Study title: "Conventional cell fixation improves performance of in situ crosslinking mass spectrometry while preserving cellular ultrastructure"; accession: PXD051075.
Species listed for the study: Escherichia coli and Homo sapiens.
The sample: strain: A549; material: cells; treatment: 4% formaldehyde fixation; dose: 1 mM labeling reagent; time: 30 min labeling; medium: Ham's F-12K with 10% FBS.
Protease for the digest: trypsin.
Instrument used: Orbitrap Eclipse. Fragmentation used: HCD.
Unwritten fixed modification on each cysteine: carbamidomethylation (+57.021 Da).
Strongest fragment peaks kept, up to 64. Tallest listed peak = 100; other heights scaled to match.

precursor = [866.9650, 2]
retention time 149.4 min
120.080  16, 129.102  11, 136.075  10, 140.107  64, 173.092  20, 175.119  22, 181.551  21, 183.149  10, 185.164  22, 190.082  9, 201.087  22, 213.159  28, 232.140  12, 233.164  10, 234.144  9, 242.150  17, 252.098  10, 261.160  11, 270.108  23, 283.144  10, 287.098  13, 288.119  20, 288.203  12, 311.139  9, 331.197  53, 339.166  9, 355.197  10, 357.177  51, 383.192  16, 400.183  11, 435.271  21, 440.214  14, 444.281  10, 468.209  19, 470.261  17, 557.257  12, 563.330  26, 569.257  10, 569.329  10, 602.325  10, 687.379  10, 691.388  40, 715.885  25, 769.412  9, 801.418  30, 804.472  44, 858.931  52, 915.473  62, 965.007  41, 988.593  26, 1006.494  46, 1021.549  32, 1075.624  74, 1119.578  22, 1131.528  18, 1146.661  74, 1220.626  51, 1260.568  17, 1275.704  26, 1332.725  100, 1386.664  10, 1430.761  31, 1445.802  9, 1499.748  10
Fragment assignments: 120.080: Imm-F; 173.092: a2; 175.119: y1; 201.087: b2; 270.108: b3-18; 288.119: b3; 288.203: y2; 383.192: b4-18; 435.271: y3; 440.214: b5-18; 563.330: y4; 569.257: b6-18; 691.388: y5; 804.472: y6; 988.593: y7; 1075.624: y8; 1146.661: y9; 1275.704: y10; 1332.725: y11; 1445.802: y12
Putative peptide: EASLGEASK(prop)LQQFLR 0.90
Modifications: propionylation on K9 | Calculated monoisotopic mass: 1731.9155 Da | Bond coverage: 13 of 14 | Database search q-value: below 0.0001 | Precursor neutral mass: 1731.915 Da | Order not shown by the fragments: E1-A2